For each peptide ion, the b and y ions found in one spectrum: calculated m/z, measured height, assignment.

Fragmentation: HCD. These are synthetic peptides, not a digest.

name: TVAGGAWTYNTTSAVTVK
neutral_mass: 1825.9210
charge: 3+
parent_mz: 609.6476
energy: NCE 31
peak_mz: [147.113, 201.123, 259.171, 272.160, 302.687, 329.182, 347.229, 353.211, 386.203, 517.334, 604.366, 705.414, 749.880, 907.431, 1480.707]
height: [31, 86, 1, 30, 2, 5, 2, 4, 1, 35, 54, 100, 1, 1, 1]
annotation: ["y1", "b2", "y5^2+", "b3", "y6^2+", "b4", "y3", "y7^2+", "b5", "y5", "y6", "y7", "y14^2+", "b9", "b15"]

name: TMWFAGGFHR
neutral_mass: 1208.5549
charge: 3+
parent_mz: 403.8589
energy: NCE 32
peak_mz: [175.119, 233.095, 287.148, 312.178, 322.667, 396.201, 419.175, 459.246, 489.241, 516.268, 554.761, 566.243, 573.289, 644.326, 791.395, 977.474]
height: [37, 19, 20, 5, 21, 20, 1, 5, 16, 14, 1, 1, 56, 100, 50, 2]
annotation: ["y1", "b2", "y5^2+", "y2", "y6^2+", "y7^2+", "b3", "y3", "y8^2+", "y4", "y9^2+", "b4", "y5", "y6", "y7", "y8"]

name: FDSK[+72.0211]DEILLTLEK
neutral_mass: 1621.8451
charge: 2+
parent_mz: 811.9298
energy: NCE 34
peak_mz: [147.113, 263.103, 276.155, 350.135, 389.239, 490.287, 603.371, 665.278, 716.455, 829.539, 907.404, 958.582, 1073.609, 1273.725, 1360.757, 1475.784]
height: [39, 61, 37, 9, 45, 82, 56, 6, 62, 35, 9, 36, 100, 12, 14, 10]
annotation: ["y1", "b2", "y2", "b3", "y3", "y4", "y5", "b5", "y6", "y7", "b7", "y8", "y9", "y10", "y11", "y12"]

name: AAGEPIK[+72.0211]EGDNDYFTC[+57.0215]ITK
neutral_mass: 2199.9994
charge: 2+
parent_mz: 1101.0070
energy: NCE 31
peak_mz: [143.081, 147.113, 200.103, 248.160, 329.146, 361.245, 426.198, 539.282, 716.815, 731.811, 868.441, 1040.490]
height: [34, 100, 51, 46, 40, 45, 22, 48, 26, 11, 49, 9]
annotation: ["b2", "y1", "b3", "y2", "b4", "y3", "b5", "b6", "b13^2+", "y12^2+", "b8", "b10"]

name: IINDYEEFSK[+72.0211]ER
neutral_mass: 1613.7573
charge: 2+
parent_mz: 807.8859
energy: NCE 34
peak_mz: [175.119, 227.175, 304.162, 591.310, 738.378, 867.421, 996.463, 1159.527, 1388.596]
height: [100, 10, 13, 21, 10, 22, 23, 20, 26]
annotation: ["y1", "b2", "y2", "y4", "y5", "y6", "y7", "y8", "y10"]

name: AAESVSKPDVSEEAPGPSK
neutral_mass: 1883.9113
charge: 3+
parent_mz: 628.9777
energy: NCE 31
peak_mz: [143.081, 147.113, 234.145, 243.140, 272.124, 278.658, 331.198, 343.179, 359.156, 388.219, 407.701, 443.219, 451.217, 458.225, 485.272, 556.309, 606.791, 665.312, 670.838, 673.352, 685.352, 700.831, 714.354, 763.888, 807.404, 814.394, 871.926, 901.426, 907.444, 984.500, 1000.495, 1071.532, 1115.521, 1212.574, 1329.617, 1340.669, 1427.701]
height: [91, 27, 3, 10, 20, 3, 12, 15, 7, 12, 2, 1, 2, 6, 100, 27, 14, 2, 16, 5, 17, 2, 15, 9, 39, 7, 30, 32, 2, 5, 3, 1, 6, 48, 1, 1, 1]
annotation: ["b2", "y1", "y2", "y5^2+", "b3", "y6^2+", "y3", "y7^2+", "b4", "y4", "y8^2+", "b9^2+", "y9^2+", "b5", "y5", "y6", "y12^2+", "b13^2+", "y13^2+", "b7", "y7", "b14^2+", "y14^2+", "y15^2+", "y16^2+", "y8", "y17^2+", "y9", "y18^2+", "b10", "y10", "b11", "y11", "y12", "b13", "y13", "y14"]

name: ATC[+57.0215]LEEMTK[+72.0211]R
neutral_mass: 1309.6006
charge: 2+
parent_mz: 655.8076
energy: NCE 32
peak_mz: [173.092, 175.119, 333.123, 375.235, 433.208, 476.283, 607.323, 736.366, 835.332, 865.408, 978.492]
height: [23, 40, 4, 19, 2, 29, 39, 57, 2, 100, 45]
annotation: ["b2", "y1", "b3", "y2", "y6^2+", "y3", "y4", "y5", "b7", "y6", "y7"]